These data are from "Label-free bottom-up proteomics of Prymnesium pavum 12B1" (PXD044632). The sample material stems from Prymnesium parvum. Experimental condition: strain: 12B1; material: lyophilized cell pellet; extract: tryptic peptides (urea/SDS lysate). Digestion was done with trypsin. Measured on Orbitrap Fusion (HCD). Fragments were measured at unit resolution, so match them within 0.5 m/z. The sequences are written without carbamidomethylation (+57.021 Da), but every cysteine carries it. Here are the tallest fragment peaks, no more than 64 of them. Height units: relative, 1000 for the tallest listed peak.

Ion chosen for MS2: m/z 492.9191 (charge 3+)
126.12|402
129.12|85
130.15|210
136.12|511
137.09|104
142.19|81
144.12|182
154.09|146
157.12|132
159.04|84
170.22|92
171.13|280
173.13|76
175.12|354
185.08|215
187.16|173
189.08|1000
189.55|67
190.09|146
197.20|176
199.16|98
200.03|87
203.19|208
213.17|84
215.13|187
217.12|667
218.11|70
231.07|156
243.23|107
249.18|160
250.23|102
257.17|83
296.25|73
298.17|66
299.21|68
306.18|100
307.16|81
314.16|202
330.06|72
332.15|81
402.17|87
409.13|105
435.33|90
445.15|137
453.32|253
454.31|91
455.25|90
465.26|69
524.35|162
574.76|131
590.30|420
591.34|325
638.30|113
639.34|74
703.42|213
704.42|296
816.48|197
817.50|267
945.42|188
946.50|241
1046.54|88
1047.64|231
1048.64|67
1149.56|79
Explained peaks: 175.12 = y1 +R; 306.18 = y2 +M; 453.32 = y3 +F; 590.30 = y4 +H; 703.42 = y5 +L; 816.48 = y6 +L; 945.42 = y7 +E; 1046.54 = y8 +T; 217.12 = b2 +SE; 330.06 = b3 +I; 157.12 = y1-18; 199.16 = b2-18; 189.08 = a2; 435.33 = b8-18(2+) or y3-18; 454.31 = y3 M+1
Rank 1: SEITTELLHFMR (prob. 99%)
Formula: C65H105N17O20S; Theoretical neutral mass: 1475.7442 Da; Precursor mass error: -5.9 ppm; Intensity explained: 35%; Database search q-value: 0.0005; Protein's organism: Prymnesium parvum; Stretches of unproven order: S1-E2